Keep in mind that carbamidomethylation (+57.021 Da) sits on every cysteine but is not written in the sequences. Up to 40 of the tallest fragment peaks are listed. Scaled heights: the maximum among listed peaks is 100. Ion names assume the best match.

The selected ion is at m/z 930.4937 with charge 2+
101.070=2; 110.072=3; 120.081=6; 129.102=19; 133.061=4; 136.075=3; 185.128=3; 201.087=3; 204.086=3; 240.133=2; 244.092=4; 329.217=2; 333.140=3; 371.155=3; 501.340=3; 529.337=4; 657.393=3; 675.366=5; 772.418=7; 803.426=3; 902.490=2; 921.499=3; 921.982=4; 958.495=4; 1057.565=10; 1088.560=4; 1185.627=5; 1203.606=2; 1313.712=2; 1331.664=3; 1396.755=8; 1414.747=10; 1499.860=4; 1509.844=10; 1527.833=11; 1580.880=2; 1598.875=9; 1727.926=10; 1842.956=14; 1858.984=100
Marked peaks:
133.061  y1
333.140  y3
675.366  y6
803.426  y7
902.490  y8
1088.560  y9
1203.606  y10
1331.664  y11
329.217  b3
529.337  b5
657.393  b6
772.418  b7
958.495  b8
1057.565  b9
1185.627  b10
1313.712  b11
1414.747  b12
1527.833  b13
1598.875  b14
1727.926  b15
244.092  y2-H2O
1396.755  b12-H2O
1509.844  b13-H2O
1580.880  b14-H2O
501.340  a5
1499.860  a13
921.499  p-H2O++
921.982  p-NH3++
185.128  int IA
201.087  int AE
101.070  imm(Q)
First choice: KVTSIQDWVQKTIAEN
Reliability: very high
Modified residues: none | Calculated mass: 1858.9789 Da | Intensity explained: 49% | Organism: Homo sapiens | Neutral mass: 1858.973 Da | Order not shown by the fragments: K1-T3, S4-I5

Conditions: The specimen is from Homo sapiens. Conditions of this sample: material: jejunum biopsy tissue; extract: peptides, guanidine HCl homogenate, acetonitrile precipitation, HLB solid phase extraction, reduced and alkylated. The peptides were not produced by a protease digestion step. Source instrument: Q Exactive.